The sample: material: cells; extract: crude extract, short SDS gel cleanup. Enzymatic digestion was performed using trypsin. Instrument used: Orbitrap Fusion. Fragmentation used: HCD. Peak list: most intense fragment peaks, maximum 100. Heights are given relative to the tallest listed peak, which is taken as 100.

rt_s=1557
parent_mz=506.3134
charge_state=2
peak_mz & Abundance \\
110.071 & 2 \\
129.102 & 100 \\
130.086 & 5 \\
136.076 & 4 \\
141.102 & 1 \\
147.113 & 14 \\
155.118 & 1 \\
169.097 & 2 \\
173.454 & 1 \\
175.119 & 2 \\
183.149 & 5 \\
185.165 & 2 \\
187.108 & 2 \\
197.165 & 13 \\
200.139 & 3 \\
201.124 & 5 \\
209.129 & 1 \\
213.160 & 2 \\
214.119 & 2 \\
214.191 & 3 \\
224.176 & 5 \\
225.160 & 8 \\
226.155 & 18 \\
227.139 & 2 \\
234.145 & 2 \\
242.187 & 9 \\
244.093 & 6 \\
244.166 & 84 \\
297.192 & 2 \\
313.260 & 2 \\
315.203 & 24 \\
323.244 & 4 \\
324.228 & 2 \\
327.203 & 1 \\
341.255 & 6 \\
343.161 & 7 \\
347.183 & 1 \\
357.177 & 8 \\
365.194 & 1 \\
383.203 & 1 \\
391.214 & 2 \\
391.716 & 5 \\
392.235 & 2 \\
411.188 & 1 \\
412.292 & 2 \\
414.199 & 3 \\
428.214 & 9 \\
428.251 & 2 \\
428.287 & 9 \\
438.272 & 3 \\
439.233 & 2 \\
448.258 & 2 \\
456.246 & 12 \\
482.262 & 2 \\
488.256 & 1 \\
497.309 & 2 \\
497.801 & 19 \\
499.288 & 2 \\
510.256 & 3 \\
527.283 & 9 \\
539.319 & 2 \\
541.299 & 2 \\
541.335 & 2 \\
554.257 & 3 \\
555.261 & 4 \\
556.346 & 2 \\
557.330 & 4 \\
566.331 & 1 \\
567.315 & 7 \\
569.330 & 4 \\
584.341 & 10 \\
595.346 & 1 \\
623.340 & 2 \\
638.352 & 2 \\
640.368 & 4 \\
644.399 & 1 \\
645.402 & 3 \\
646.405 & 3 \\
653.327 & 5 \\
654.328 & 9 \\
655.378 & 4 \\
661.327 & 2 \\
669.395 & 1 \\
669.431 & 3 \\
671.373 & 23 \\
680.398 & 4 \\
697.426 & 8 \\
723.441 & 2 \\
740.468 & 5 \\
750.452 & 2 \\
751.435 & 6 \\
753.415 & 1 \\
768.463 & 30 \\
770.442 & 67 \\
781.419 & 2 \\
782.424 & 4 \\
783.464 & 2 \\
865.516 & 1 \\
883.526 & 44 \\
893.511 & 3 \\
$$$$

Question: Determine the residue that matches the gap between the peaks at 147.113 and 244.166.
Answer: Gap of 97.053 observed, consistent with residue mass 97.053 for proline (P).

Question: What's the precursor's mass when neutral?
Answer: 1010.612 Da, from (m/z − 1.00728) × 2.

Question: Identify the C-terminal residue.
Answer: K (lysine).

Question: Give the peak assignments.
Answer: {"y1-H2O+": 129.102, "y1-NH3+": 130.086, "internal-AP-CO": 141.102, "y1+": 147.113, "internal-AP": 169.097, "internal-LV-CO": 185.165, "internal-LV": 213.160, "internal-VN": 214.119, "a2+": 214.191, "b2-H2O+": 224.176, "b2-NH3+": 225.160, "y2-H2O+": 226.155, "y2-NH3+": 227.139, "b2+": 242.187, "internal-NE": 244.093, "y2+": 244.166, "y3-H2O+": 297.192, "a3+": 313.260, "y3+": 315.203, "b3-H2O+": 323.244, "b3-NH3+": 324.228, "internal-LVN": 327.203, "b3+": 341.255, "internal-VNE": 343.161, "internal-NEI": 357.177, "internal-NEIA": 428.214, "y4+": 428.287, "b4-NH3+": 438.272, "internal-LVNE": 456.246, "prec-H2O++": 497.309, "prec-NH3++": 497.801, "y5-H2O+": 539.319, "a5+": 556.346, "y5+": 557.330, "b5-H2O+": 566.331, "b5-NH3+": 567.315, "b5+": 584.341, "a6+": 669.431, "y6+": 671.373, "b6-NH3+": 680.398, "b6+": 697.426, "a7+": 740.468, "b7-H2O+": 750.452, "b7-NH3+": 751.435, "y7-NH3+": 753.415, "b7+": 768.463, "y7+": 770.442, "b8+": 865.516, "y8+": 883.526}

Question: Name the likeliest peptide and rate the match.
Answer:
1. KLVNEIAPK (99%)

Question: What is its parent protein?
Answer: Large ribosomal subunit protein bL17 (rplQ, A0A2D3WI95, Sulfurospirillum cavolei), residues 78 to 86 (other genes whose proteins hold it: 1).